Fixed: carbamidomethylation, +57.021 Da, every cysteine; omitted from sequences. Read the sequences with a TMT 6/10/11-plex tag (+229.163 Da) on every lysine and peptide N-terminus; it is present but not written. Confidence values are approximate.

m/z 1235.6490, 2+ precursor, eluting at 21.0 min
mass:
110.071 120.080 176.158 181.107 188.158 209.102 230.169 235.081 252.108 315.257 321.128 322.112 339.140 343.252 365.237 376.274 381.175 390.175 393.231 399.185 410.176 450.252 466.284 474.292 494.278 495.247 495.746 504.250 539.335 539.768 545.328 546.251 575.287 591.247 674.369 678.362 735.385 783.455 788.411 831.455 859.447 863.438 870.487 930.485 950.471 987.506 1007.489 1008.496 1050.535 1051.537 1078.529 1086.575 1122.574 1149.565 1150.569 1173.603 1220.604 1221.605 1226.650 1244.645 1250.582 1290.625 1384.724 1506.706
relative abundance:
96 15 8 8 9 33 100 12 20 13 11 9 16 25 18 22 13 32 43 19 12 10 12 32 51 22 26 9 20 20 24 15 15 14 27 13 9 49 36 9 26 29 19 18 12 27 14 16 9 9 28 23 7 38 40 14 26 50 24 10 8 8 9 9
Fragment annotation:
y1+ +K	376.274
y2+ +Y	539.335
y4+ +PF	783.455
y5+ +S	870.487
y9+	1226.650
y11+ +SA	1384.724
b1+ +I	343.252
b2+ +M	474.292
b3+ +A	545.328
b4+ +E	674.369
b5+ +N	788.411
b6+ +A	859.447
b7+ +A	930.485
b8+ +G	987.506
b9+ +V	1086.575
b10+ +S	1173.603
b11+ +A	1244.645
a1+	315.257
a6+	831.455
F immonium	120.080
whole tag	230.169
Suggested sequence: IMAENAAGVSAPSATSPFYK
Confidence: secure
Modified residues: only the fixed ones
Elemental formula: C105[13C]8H178N24[15N]2O33S
Bonds covered: 15 of 19
Measured neutral mass: 2469.283 Da
Residues the ladder does not order: P12-T15, P17-F18

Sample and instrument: The protease here was trypsin. Fragmentation type: HCD.